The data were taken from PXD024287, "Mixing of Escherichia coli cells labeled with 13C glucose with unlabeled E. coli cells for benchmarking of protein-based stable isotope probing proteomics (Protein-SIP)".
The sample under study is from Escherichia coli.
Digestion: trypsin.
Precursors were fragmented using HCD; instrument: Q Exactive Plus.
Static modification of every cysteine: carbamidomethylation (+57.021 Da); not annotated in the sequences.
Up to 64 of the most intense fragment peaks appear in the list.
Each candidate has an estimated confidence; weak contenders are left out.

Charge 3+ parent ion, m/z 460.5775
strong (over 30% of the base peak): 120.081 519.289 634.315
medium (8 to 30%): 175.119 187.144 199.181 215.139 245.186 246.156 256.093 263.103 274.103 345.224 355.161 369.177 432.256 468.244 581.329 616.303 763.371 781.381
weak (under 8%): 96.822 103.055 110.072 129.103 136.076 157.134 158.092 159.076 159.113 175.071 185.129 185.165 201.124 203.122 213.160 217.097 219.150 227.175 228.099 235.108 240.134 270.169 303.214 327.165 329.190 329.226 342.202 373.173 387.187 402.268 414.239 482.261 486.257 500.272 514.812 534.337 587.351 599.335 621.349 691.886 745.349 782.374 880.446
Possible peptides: {"LIDGTVFDSSVAR": 0.99}
Chemical formula: C60H98N16O21; Theoretical neutral mass: 1378.7092 Da; Error: +1.0 ppm; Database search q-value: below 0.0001; From protein: FKBP-type 22 kDa peptidyl-prolyl cis-trans isomerase (fklB, P0A9L3); Position in protein: 131-143; Measured neutral mass: 1378.711 Da
Labelled peaks: [(120.081, "immonium F"), (158.092, "y1-NH3"), (159.076, "internal GT"), (175.071, "internal SS"), (175.119, "y1"), (199.181, "a2"), (201.124, "internal TV"), (227.175, "b2"), (235.108, "internal FD-CO"), (246.156, "y2"), (256.093, "internal DGT-H2O"), (263.103, "internal FD"), (274.103, "internal DGT"), (342.202, "b3"), (345.224, "y3"), (373.173, "internal DGTV"), (387.187, "internal IDGT"), (432.256, "y4"), (482.261, "b5-H2O"), (500.272, "b5"), (519.289, "y5"), (581.329, "b6-H2O"), (599.335, "b6"), (616.303, "y6-H2O"), (634.315, "y6"), (763.371, "y7-H2O"), (781.381, "y7"), (880.446, "y8")]